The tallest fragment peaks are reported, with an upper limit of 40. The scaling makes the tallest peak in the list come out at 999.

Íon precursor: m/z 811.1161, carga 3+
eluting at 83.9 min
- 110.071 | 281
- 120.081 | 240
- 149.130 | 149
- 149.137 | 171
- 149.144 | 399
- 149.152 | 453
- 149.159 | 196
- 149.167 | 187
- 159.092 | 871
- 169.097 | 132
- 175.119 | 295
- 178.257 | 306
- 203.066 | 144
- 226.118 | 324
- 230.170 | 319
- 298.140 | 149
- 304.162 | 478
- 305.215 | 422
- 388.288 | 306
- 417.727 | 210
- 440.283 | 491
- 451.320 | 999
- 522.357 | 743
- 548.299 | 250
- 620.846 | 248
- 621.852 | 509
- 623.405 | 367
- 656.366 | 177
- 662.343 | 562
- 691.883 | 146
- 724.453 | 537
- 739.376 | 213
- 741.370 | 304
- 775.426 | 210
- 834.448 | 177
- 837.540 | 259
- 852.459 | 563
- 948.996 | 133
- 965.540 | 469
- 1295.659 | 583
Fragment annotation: {"y1": 451.320, "y2": 522.357, "y3": 623.405, "y4": 724.453, "y5": 837.540, "b8": 739.376, "b9": 852.459, "b10": 965.540, "b13": 1295.659, "b14(2+)": 741.370, "b9-H2O": 834.448, "b9-H2O(2+)": 417.727, "internal SD": 203.066, "H immonium": 110.071, "W immonium": 159.092, "tag ion": 305.215}
Putative peptide: HGLTTGATLISDQWLLTTAK(+304.21) (high, 90%)
Elemental formula: C103[13C]7H180N26[15N]2O33
Calculated monoisotopic mass: 2430.3443 Da
Intensity explained: 51%
Backbone bonds with an ion: 10 of 19
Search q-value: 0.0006
Protein match: Haptoglobin (Hp, Q61646)
Position in protein: 124-143
Neutral mass: 2430.326 Da
Stretches of unproven order: H1-T8, S11-Q13

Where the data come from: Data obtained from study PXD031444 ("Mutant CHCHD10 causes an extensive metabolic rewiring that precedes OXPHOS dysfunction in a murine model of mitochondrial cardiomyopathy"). Sample origin: Mus musculus. The digest was prepared with trypsin. The peptide ions were fragmented by HCD; the mass spectrometer was Orbitrap Fusion Lumos.